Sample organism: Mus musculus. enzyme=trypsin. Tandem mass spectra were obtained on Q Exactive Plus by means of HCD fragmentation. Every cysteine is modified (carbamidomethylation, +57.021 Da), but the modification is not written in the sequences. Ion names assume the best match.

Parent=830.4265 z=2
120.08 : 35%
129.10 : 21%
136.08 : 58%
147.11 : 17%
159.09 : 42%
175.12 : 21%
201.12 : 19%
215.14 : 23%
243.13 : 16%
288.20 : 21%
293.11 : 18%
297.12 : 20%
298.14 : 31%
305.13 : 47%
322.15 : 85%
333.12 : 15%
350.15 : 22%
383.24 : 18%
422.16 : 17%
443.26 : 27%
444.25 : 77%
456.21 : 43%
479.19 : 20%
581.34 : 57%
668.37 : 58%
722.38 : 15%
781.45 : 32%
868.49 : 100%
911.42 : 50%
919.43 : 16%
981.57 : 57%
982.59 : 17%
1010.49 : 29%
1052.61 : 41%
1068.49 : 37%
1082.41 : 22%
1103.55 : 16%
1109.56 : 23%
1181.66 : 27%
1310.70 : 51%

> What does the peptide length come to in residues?
Number of residues: 14.

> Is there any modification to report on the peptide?
The answer is no.

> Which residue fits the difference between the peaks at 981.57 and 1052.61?
The observed gap, 71.04, agrees with the residue mass of alanine (A), 71.04.

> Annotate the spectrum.
147.11 y1 +K, 383.24 y3 +HV, 581.34 y5 +PT, 668.37 y6 +S, 781.45 y7 +I, 868.49 y8 +S, 981.57 y9 +L, 1052.61 y10 +A, 1181.66 y11 +E, 1310.70 y12 +E, 350.15 b2 +WY, 479.19 b3 +E, 129.10 y1-18, 322.15 a2, 201.12 internal-LS, 293.11 internal-YE, 422.16 internal-YEE, 136.08 Y immonium, 159.09 W immonium

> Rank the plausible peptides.
WYEEALSISPTHVK (confidence 99%)

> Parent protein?
Tetratricopeptide repeat protein 7B (Ttc7b, E9Q6P5), residues 752 to 765.

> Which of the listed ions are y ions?
y1, y3, y5, y6, y7, y8, y9, y10, y11 and y12.